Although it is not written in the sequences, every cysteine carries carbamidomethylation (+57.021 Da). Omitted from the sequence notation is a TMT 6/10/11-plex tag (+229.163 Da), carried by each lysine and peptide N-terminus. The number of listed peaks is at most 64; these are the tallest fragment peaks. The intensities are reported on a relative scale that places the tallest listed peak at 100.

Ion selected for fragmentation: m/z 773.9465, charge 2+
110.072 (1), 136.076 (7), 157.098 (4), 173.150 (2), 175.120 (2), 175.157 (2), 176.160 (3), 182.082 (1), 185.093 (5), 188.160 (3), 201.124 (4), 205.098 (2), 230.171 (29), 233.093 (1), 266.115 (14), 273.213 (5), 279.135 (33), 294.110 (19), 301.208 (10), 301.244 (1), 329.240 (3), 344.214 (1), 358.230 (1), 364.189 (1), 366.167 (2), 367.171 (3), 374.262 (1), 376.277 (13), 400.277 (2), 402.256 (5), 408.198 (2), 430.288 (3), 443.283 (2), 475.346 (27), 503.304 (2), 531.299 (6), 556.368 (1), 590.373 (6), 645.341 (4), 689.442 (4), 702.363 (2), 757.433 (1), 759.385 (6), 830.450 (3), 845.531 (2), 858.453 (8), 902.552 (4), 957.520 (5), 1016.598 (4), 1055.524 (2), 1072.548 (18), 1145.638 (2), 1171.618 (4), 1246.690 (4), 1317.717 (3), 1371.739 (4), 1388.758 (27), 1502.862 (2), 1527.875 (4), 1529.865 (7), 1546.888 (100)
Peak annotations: 376.277 (y1); 475.346 (y2); 590.373 (y3); 689.442 (y4); 845.531 (y6); 902.552 (y7); 1016.598 (y8); 1145.638 (y9); 1246.690 (y10); 301.208 (b1); 402.256 (b2); 531.299 (b3); 645.341 (b4); 702.363 (b5); 759.385 (b6); 858.453 (b7); 957.520 (b8); 1072.548 (b9); 1171.618 (b10); 1055.524 (b9-NH3); 273.213 (a1); 374.262 (a2); 503.304 (a3); 1546.888 (precursor); 230.171 (cleaved tag)
Hits:
* ATENGGVVDVK [high, 99%]
PTMs: only the fixed ones; Formula: C61[13C]8H117N15[15N]2O22; Intensity explained: 61%; Bond coverage: 10 of 10; From protein: Sulfur oxidation protein (SoxZ) (soxZ, Q0K5U5); Residues: 9-19; Stretches of unproven order: none

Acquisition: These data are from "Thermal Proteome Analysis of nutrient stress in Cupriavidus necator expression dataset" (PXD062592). The sample derives from Cupriavidus necator H16. Sample details: strain: H16; material: cells. Digestion: trypsin. The instrument was Q Exactive. The software merged each recognised isotope cluster into one peak at charge 1.